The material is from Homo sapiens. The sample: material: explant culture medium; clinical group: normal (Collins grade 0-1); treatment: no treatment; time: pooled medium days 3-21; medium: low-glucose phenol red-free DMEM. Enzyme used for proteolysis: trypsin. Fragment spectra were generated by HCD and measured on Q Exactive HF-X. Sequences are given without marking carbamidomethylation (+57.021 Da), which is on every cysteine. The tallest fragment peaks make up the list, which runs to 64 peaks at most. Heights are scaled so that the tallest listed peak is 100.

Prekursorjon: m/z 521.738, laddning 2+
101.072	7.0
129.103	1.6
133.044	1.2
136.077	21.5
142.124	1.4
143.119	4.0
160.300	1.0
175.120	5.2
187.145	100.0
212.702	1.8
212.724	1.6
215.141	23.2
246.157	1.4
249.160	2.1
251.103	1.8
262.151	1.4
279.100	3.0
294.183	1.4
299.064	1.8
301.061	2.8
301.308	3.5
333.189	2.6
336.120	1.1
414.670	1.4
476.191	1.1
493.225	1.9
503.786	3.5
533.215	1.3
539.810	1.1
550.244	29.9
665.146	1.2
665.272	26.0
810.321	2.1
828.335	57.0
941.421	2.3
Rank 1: TLYDGCASR
Chance of being right: 99%
Also possible: none found
Calculated mass: 1041.4549 Da
Matched intensity: 79%
Peak annotations:
a2+ 187.145
y7+ 828.335
y6+ 665.272
b2+ 215.141
Y immonium 136.077
y1+ 175.120
int YD 279.100
y3+ 333.189
y8+ 941.421
y7-H2O+ 810.321
b4+ 493.225
int YD-CO 251.103
y2+ 262.151
y7++ 414.670
y5-NH3+ 533.215
C(cam) immonium 133.044
int YDG 336.120
y4-NH3+ 476.191